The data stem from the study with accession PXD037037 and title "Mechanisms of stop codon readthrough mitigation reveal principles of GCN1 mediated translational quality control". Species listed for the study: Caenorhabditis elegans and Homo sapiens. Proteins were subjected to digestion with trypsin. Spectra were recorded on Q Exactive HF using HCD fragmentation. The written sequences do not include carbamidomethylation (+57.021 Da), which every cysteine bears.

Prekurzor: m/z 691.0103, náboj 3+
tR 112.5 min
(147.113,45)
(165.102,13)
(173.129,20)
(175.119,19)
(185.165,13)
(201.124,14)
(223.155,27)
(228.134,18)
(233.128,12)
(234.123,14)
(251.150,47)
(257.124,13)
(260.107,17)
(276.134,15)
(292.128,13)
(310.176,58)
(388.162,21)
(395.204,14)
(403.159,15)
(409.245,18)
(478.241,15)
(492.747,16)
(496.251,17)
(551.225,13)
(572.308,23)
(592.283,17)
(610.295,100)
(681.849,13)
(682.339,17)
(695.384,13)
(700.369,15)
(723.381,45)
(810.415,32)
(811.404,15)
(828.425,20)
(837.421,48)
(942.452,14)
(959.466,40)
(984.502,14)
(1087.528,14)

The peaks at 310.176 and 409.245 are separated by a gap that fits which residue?
Peak-to-peak difference 99.069; matches valine (V), residue mass 99.068.

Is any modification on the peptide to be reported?
No reportable modification.

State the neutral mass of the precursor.
2070.009 Da = 3 × (m/z − 1.00728).

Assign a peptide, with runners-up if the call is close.
HLGSTNLNFQMQQYVYK 0.99

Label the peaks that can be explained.
y1 = 147.113, a2 = 223.155, internal NL = 228.134, b2 = 251.150, internal QQ = 257.124, internal QM = 260.107, internal FQ = 276.134, internal QY = 292.128, y2 = 310.176, internal QMQ = 388.162, b4 = 395.204, y3 = 409.245, b5-H2O = 478.241, b9++ = 492.747, b5 = 496.251, internal MQQY = 551.225, y4 = 572.308, b6-H2O = 592.283, b6 = 610.295, a7 = 695.384, y5 = 700.369, b7 = 723.381, y6-NH3 = 811.404, y6 = 828.425, b8 = 837.421, y7 = 959.466, y8 = 1087.528

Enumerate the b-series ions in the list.
b2, b4, b5, b6, b7, b8 and b9.

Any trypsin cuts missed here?
No site was missed.